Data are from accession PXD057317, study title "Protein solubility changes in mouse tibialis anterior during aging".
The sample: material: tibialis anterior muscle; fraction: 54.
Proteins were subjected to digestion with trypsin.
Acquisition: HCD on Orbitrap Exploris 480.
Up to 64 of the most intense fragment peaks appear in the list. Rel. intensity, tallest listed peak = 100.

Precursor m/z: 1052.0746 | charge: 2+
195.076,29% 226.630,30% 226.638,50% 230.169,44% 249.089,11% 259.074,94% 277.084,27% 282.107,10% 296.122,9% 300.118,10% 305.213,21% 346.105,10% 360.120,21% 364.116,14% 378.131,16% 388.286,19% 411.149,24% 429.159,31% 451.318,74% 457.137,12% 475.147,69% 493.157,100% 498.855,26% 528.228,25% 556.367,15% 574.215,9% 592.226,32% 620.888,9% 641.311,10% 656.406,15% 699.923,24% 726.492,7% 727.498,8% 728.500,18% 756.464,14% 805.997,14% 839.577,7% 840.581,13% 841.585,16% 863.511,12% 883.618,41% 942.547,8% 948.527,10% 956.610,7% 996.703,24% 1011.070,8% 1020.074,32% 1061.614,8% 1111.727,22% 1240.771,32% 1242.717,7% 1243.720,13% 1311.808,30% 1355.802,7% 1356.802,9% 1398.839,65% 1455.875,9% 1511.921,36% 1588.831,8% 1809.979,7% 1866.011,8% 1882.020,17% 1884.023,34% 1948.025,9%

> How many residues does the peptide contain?
Peptide length = 13 residues.

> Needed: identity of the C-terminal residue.
Lysine, symbol K.

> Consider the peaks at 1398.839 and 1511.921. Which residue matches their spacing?
The residue mass of leucine or isoleucine (L/I) is 113.084, which matches the gap of 113.082.

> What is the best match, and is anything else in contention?
[+42.0106]-SM[+15.9949]TDVLSAEDIK[+304.2071]K[+304.2071]
Match confidence: 0.99

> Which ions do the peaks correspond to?
a(2) = 249.089 | b(2)-H2O = 259.074 | b(2) = 277.084 | whole tag = 305.213 | int. M[+15.9949]TD-H2O = 346.105 | b(3)-H2O = 360.120 | int. M[+15.9949]TD = 364.116 | b(3) = 378.131 | b(4)-CH4SO = 429.159 | y(1) = 451.318 | b(4)-H2O = 475.147 | b(4) = 493.157 | b(5)-CH4SO = 528.228 | b(5)-H2O = 574.215 | b(5) = 592.226 | b(6)-CH4SO = 641.311 | y(6)²⁺ = 656.406 | y(7)²⁺ = 699.923 | y(8)²⁺ = 756.464 | y(9)²⁺ = 805.997 | y(10)²⁺ = 863.511 | y(2) = 883.618 | y(3) = 996.703 | prec-CH4SO²⁺ = 1020.074 | y(4) = 1111.727 | y(5) = 1240.771 | y(6) = 1311.808 | y(7) = 1398.839 | y(8) = 1511.921 | b(12)-CH4SO = 1588.831

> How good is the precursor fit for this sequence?
That is an error of -3.8 ppm, since the calculated m/z is 1052.0786.